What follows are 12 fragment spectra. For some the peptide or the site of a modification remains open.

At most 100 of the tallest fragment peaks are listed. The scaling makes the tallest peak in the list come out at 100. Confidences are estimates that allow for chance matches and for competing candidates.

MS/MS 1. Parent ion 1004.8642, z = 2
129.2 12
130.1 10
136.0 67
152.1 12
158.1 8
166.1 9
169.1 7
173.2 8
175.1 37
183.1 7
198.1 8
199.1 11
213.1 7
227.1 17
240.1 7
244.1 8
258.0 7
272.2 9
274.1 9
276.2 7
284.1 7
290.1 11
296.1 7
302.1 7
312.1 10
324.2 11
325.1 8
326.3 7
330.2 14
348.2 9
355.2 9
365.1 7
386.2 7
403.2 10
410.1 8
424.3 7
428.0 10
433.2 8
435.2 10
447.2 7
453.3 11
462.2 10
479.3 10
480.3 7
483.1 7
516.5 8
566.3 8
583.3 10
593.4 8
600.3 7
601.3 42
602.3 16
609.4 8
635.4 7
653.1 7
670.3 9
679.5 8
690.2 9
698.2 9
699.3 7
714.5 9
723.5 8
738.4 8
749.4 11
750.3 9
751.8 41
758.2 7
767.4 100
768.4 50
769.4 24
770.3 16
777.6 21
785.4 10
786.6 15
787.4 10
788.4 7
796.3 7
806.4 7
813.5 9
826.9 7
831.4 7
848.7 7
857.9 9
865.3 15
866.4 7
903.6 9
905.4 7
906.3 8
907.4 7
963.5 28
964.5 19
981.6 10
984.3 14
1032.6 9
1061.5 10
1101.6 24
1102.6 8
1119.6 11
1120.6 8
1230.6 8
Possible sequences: unassigned

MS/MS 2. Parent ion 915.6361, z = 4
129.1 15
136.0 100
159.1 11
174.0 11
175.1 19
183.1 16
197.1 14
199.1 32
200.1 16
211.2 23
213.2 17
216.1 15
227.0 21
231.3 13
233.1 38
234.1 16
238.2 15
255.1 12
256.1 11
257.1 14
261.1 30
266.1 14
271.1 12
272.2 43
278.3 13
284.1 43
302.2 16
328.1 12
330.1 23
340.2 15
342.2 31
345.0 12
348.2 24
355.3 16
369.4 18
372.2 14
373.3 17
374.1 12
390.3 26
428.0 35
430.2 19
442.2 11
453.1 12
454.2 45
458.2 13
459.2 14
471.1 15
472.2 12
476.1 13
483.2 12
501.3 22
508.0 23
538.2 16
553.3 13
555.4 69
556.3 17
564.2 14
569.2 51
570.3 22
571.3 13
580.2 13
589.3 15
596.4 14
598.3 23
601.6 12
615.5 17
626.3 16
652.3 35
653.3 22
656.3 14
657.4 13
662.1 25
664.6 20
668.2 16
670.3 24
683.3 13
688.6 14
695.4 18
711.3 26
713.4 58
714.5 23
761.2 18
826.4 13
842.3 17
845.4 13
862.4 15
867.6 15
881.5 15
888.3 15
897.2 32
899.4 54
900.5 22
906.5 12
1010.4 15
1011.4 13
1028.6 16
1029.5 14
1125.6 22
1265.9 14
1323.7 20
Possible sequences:
1) ETAAQPLPLYDT(ph)PYEPEDEGAS(ph)PEGEGTPWPR (prob. 0.85)
2) anything else (prob. 0.15)
Mods: phosphorylation on T12 and phosphorylation on S22
Elemental formula: C155H225N37O62P2
Order not fixed by the main ion series: E1-A3, P8-S22
Explained peaks:
mz,ion
136.0,imm Y
555.4,y4
713.4,y6
899.4,y8
272.2,y2
284.1,b3-H2O
897.2,y16^2+ or y17-H3PO4^2+
711.3,b7
598.3,b6
714.5,y6 isotope
1125.6,y10
501.3,b5
900.5,y8 isotope
175.1,y1
556.3,y4 isotope
842.3,y7
373.3,b4
302.2,b3
1028.6,y9
881.5,y8-H2O
1010.4,y18^2+ or y9-H2O
656.3,y5
278.3,y4^2+
458.2,y3
683.3,a7
483.2,b5-H2O
159.1,imm W

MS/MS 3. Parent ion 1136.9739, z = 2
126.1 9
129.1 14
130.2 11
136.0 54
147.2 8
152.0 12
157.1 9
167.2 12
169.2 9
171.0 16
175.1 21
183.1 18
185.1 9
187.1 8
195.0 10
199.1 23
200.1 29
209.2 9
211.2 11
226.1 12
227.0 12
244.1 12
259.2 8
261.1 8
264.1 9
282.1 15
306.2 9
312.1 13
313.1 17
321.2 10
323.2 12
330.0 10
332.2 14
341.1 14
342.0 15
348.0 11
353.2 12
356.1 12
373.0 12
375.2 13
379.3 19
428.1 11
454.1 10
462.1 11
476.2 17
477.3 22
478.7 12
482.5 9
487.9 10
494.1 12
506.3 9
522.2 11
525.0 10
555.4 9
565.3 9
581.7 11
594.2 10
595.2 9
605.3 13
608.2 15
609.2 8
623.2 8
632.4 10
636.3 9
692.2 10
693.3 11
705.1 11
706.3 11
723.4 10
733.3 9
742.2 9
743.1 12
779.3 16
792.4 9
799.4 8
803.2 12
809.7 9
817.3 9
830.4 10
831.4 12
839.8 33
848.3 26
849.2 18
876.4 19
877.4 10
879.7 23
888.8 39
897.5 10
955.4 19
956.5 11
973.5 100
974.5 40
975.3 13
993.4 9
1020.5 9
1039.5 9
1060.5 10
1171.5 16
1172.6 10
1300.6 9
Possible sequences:
1) AQLS(ph)PPSDQES(ph)PPSSETSIR (prob. 0.50)
2) AQLS(ph)PPS(ph)DQESPPSSETSIR (prob. 0.40)
3) AQLSPPS(ph)DQES(ph)PPSSETSIR (prob. 0.05)
The fragments leave the site open.
Explained peaks for the first candidate:
mz,ion
973.5,y9
974.5,y9 isotope
839.8,y15-H2O^2+
200.1,b2
848.3,a8
175.1,y1
876.4,y8 or b8
955.4,y9-H2O
183.1,b2-NH3
313.1,b3
476.2,y4
779.3,y7
1171.5,y11-H3PO4
375.2,y3
605.3,y5
462.1,b4-H2O
956.5,y9-H2O isotope
692.2,y6
1172.6,y11-H3PO4 isotope
897.5,y16^2+
733.3,a7
157.1,y1-H2O

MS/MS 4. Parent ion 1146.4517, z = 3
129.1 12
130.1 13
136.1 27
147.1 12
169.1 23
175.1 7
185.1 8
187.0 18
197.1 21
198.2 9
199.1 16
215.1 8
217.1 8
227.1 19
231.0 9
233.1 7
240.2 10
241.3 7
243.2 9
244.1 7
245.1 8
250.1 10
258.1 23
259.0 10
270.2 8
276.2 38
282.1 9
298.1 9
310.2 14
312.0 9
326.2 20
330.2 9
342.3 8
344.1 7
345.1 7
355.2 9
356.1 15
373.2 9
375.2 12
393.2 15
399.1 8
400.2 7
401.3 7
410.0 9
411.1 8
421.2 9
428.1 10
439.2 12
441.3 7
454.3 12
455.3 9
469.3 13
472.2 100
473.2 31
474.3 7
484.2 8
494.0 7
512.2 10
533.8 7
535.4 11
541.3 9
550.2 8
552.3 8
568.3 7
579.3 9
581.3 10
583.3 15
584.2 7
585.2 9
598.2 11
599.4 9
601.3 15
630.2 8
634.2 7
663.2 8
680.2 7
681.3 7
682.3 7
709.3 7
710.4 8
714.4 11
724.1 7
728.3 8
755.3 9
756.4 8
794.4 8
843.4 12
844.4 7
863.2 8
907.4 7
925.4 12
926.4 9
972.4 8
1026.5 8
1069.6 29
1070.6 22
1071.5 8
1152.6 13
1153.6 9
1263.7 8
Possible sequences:
1) GSAES(ph)PDEGITTTEGEGECEQT(ph)PEELEPVEK (prob. 0.65)
2) GSAES(ph)PDEGITT(ph)TEGEGECEQTPEELEPVEK (prob. 0.10)
3) GSAES(ph)PDEGITTT(ph)EGEGECEQTPEELEPVEK (prob. 0.05)
4) anything else (prob. 0.20)
The fragments leave the site open.
Explained peaks for the first candidate:
mz,ion
472.2,y4
276.2,y2
473.2,y4 isotope
1069.6,y9
258.1,y2-H2O
1070.6,y9 isotope
601.3,y5
130.1,y1-NH3
1152.6,y10-H3PO4
129.1,y1-H2O
925.4,b10-H3PO4
843.4,y7
147.1,y1
375.2,y3
454.3,y4-H2O
714.4,y6
535.4,y9^2+
512.2,b5 or b10^2+
926.4,b10-H3PO4 isotope
1153.6,y10-H3PO4 isotope
755.3,b8-H3PO4
1026.5,b11-H3PO4
972.4,y8
844.4,y7 isotope
345.1,b4
724.1,b7
494.0,b5-H2O

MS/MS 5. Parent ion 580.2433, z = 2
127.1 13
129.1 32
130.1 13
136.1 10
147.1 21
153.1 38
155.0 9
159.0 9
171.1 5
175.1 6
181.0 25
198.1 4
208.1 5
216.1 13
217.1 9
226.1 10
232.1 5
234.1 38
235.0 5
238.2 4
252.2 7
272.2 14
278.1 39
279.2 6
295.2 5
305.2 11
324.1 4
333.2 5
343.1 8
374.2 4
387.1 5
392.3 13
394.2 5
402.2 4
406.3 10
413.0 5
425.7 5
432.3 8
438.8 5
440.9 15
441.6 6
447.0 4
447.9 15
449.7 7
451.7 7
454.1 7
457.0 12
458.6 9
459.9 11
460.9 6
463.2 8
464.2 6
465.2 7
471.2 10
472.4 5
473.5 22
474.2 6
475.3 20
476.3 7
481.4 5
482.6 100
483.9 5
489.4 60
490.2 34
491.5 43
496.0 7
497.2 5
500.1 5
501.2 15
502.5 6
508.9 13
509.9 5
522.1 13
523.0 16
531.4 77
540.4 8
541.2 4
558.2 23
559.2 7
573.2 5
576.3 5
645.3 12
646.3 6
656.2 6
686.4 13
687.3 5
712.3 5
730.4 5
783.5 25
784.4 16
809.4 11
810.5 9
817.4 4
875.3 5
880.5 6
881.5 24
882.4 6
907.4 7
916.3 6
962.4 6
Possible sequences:
1) T(ph)PPKS(ph)PSASK (prob. 0.99)
Mods: phosphorylation on T1 and phosphorylation on S5
Elemental formula: C43H76N12O21P2
Order not fixed by the main ion series: T1-P2, K4-S5
Explained peaks:
mz,ion
531.4,p-H3PO4^2+
489.4,y5
278.1,b3-H3PO4
234.1,y2
129.1,y1-H2O
783.5,y8-H3PO4
881.5,y8
558.2,y6-H3PO4
147.1,y1
784.4,y7
686.4,y7-H3PO4
392.3,y4
305.2,y3
406.3,b4-H3PO4
559.2,y6-H3PO4 isotope
880.5,y9-H3PO4
882.4,y8 isotope
573.2,b5-H3PO4
687.3,y7-H3PO4 isotope

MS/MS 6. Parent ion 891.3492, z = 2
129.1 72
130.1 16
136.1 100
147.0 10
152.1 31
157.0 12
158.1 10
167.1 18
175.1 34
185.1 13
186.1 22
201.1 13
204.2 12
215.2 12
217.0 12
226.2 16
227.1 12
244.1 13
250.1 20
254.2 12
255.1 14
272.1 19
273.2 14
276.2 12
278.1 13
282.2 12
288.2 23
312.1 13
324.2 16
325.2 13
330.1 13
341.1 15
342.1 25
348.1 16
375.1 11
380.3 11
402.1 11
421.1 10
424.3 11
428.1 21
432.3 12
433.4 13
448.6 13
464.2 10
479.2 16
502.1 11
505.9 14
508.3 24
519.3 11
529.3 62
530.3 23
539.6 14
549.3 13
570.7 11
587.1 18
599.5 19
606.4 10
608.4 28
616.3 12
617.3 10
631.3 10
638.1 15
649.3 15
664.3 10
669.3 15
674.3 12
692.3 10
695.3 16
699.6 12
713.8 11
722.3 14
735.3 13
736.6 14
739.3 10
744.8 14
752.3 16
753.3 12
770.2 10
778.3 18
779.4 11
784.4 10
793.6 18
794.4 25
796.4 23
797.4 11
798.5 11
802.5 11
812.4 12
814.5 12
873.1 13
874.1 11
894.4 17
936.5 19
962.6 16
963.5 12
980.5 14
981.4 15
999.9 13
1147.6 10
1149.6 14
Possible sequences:
1) SGKS(ph)PS(ph)PS(ph)PTSPGSLR (prob. 0.55)
2) SGKS(ph)PS(ph)PSPTS(ph)PGSLR (prob. 0.25)
3) SGKS(ph)PS(ph)PSPT(ph)SPGSLR (prob. 0.10)
The fragments leave the site open.
Explained peaks for the first candidate:
mz,ion
529.3,y5
175.1,y1
342.1,b4-H3PO4
530.3,y5 isotope
288.2,y2
981.4,y9
980.5,y10-H3PO4
255.1,b3-H2O
814.5,y8
157.0,y1-H2O
616.3,y6
432.3,y4
375.1,y3
519.3,b5-H2O
1147.6,y11-H3PO4

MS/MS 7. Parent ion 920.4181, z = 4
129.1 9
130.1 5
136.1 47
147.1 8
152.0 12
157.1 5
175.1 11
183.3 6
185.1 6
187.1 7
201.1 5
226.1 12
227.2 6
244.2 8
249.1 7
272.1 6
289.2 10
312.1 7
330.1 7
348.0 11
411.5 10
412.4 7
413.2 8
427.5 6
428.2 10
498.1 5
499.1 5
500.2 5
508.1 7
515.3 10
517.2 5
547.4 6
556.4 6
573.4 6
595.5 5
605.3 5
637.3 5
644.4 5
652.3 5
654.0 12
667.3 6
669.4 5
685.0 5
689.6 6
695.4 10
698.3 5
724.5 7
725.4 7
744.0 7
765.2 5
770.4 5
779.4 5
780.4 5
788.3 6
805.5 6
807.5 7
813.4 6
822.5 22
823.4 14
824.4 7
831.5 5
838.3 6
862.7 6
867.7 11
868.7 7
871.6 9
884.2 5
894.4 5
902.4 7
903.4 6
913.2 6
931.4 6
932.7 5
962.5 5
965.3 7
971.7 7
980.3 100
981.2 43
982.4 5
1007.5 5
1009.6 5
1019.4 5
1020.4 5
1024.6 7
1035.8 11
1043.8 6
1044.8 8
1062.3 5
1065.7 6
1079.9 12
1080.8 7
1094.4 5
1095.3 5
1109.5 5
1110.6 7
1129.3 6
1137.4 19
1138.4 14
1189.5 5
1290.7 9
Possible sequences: no reliable match

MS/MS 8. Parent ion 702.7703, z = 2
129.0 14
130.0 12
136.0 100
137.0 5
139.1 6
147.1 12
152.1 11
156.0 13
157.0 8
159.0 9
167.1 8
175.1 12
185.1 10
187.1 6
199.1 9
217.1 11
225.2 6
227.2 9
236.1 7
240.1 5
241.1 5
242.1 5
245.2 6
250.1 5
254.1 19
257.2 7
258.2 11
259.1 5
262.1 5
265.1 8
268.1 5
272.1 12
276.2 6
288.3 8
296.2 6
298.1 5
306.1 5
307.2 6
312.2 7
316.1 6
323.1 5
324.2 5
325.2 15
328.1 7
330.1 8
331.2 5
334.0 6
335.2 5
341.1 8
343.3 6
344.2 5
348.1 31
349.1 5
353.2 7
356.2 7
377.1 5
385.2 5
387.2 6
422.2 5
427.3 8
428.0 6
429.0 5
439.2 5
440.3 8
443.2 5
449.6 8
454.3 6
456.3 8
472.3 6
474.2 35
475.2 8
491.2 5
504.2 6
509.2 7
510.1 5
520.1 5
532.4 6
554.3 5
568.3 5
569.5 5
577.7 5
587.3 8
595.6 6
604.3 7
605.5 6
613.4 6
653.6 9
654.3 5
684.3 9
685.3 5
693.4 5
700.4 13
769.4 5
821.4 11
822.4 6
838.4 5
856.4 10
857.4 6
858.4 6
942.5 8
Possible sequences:
1) S(ph)PSVSS(ph)PEPTEK (prob. 0.65)
2) SPS(ph)VSS(ph)PEPTEK (prob. 0.15)
3) SPSVS(ph)S(ph)PEPTEK (prob. 0.10)
The fragments leave the site open.
Explained peaks for the first candidate:
mz,ion
474.2,y4
254.1,b3-H3PO4
129.0,y1-H2O
700.4,y6
147.1,y1
258.2,y2-H2O
856.4,y8-H3PO4
456.3,y4-H2O
167.1,b2-H3PO4
475.2,y4 isotope
265.1,b2
440.3,b5-H3PO4
353.2,b4-H3PO4
334.0,b3-H2O
276.2,y2
857.4,y8-H3PO4 isotope
324.2,a3
377.1,y3
520.1,b5-H2O
769.4,y7-H3PO4

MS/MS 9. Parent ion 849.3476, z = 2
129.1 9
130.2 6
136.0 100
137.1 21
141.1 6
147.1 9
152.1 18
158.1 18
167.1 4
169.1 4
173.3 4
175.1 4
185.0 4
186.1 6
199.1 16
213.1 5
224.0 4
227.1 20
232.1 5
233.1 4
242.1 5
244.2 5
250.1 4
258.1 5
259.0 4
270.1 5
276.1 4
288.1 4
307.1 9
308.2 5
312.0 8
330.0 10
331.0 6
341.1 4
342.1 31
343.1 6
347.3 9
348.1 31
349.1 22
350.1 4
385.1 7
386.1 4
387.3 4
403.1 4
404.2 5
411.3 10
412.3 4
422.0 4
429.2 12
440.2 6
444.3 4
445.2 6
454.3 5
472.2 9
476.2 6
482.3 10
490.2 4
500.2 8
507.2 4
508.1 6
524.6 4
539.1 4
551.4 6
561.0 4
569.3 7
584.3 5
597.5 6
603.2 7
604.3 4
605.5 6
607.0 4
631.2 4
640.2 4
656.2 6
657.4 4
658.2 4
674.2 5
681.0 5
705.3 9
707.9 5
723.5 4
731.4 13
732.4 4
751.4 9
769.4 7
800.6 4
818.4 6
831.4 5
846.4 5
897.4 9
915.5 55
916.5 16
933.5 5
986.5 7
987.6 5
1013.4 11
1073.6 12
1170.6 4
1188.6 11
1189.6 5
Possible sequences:
1) NAPEDSAPSGS(ph)EESLK (prob. 0.85)
2) NAPEDSAPS(ph)GSEESLK (prob. 0.15)
The fragments leave the site open.
Mods: phosphorylation on S11
Elemental formula: C65H105N18O33P
Order not fixed by the main ion series: N1-A2, P3-A7, P8-S11, S14-L15
Explained peaks for the first candidate:
mz,ion
915.5,y9-H3PO4
158.1,a2
731.4,y7-H3PO4
1073.6,y11-H3PO4
1188.6,y12-H3PO4
1013.4,y9
147.1,y1
129.1,y1-H2O
347.3,y3
986.5,y10-H3PO4
476.2,y4
186.1,b2
605.5,y5
818.4,y8-H3PO4
1189.6,y12-H3PO4 isotope
987.6,y10-H3PO4 isotope
674.2,y6-H3PO4
732.4,y7-H3PO4 isotope
169.1,b2-NH3

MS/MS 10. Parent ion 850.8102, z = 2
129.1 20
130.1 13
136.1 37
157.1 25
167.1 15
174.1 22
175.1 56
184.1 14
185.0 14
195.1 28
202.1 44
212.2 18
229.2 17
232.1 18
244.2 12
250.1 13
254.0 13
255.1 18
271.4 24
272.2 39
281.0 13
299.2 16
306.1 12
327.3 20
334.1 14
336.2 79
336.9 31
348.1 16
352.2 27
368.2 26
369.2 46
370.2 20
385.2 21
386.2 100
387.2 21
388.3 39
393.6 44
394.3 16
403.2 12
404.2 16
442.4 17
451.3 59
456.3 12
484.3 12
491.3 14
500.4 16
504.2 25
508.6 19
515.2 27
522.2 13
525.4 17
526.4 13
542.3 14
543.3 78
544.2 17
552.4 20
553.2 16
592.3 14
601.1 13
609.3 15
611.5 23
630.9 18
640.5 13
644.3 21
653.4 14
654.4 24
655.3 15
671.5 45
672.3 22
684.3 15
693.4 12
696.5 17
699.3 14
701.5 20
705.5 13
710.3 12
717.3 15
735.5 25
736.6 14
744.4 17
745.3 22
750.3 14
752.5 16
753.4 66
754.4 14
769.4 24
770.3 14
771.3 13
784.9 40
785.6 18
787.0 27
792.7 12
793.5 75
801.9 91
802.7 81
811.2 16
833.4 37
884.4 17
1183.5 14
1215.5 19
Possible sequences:
1) NSNSDS(ph)DDDERPNR (prob. 0.98)
Mods: phosphorylation on S6
Elemental formula: C59H94N23O34P
Order not fixed by the main ion series: N1-S2, S6-D7, P12-N13
Explained peaks:
mz,ion
386.2,y3
801.9,p-H3PO4^2+
543.3,y9-H3PO4^2+
451.3,y7^2+
175.1,y1
671.5,y5
202.1,b2
368.2,y3-H2O
157.1,y1-H2O
769.4,y6-NH3
174.1,a2
672.3,y5 isotope
387.2,y3 isotope
385.2,b4-H2O
299.2,b3-NH3
653.4,y5-H2O
592.3,y9^2+
770.3,y6-NH3 isotope
542.3,y4
184.1,b2-H2O
1183.5,y9
750.3,y12^2+
693.4,y11^2+
403.2,b4

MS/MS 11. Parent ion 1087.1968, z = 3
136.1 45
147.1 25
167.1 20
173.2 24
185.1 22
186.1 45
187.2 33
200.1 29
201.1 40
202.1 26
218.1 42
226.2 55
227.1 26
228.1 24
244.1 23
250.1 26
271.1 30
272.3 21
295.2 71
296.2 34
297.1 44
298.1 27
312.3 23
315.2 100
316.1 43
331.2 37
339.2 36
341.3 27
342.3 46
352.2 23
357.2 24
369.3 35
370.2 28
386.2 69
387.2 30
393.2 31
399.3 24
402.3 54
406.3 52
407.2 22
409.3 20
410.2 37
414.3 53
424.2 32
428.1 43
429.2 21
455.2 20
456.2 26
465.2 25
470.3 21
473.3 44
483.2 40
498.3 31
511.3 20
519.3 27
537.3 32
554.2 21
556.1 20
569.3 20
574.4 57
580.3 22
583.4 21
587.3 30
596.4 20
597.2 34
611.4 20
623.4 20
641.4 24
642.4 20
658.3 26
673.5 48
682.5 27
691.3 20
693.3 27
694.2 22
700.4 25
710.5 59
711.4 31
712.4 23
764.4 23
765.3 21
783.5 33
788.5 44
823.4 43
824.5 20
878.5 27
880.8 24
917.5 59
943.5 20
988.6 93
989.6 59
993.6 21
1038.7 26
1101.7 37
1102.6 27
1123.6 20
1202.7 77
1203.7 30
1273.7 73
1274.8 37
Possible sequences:
1) LSNVSSSGS(ph)INLLES(ph)PQLATLAEDVTAALAK (prob. 0.25)
2) LSNVSSS(ph)GSINLLES(ph)PQLATLAEDVTAALAK (prob. 0.20)
3) LSNVSS(ph)SGSINLLES(ph)PQLATLAEDVTAALAK (prob. 0.15)
4) LSNVS(ph)SSGSINLLES(ph)PQLATLAEDVTAALAK (prob. 0.10)
5) anything else (prob. 0.30)
The fragments leave the site open.
Explained peaks for the first candidate:
mz,ion
315.2,b3
988.6,y10
1202.7,y12
1273.7,y13
989.6,y10 isotope
917.5,y9
574.4,y6
402.3,y4
414.3,b4
673.5,y7
297.1,b3-H2O
473.3,y5
788.5,y8
218.1,y2
201.1,b2
331.2,y3
1274.8,y13 isotope
1101.7,y11
1203.7,y12 isotope
1102.6,y11 isotope
658.3,b7-NH3
147.1,y1
173.2,a2

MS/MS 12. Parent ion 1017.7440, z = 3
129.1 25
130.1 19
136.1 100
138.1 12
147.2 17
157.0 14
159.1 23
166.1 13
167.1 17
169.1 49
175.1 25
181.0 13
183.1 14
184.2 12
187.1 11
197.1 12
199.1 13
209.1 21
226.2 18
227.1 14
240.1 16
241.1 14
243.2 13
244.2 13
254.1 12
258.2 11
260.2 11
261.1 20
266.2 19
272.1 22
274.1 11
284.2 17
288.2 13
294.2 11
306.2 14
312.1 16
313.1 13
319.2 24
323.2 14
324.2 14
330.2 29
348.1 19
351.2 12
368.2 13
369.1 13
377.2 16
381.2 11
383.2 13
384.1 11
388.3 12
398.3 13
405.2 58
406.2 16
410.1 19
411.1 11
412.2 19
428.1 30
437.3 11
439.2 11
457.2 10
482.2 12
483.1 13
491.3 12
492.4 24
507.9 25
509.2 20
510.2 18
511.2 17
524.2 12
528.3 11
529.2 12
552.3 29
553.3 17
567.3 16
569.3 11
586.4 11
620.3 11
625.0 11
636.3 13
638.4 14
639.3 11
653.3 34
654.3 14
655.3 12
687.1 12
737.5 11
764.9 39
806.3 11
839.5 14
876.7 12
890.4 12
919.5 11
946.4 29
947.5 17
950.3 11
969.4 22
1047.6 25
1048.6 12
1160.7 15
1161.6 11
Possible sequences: not identified

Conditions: Sample source (organism): Mus musculus. Which instrument? Orbitrap Fusion Lumos. Expect fragment mass errors of up to 0.5 m/z.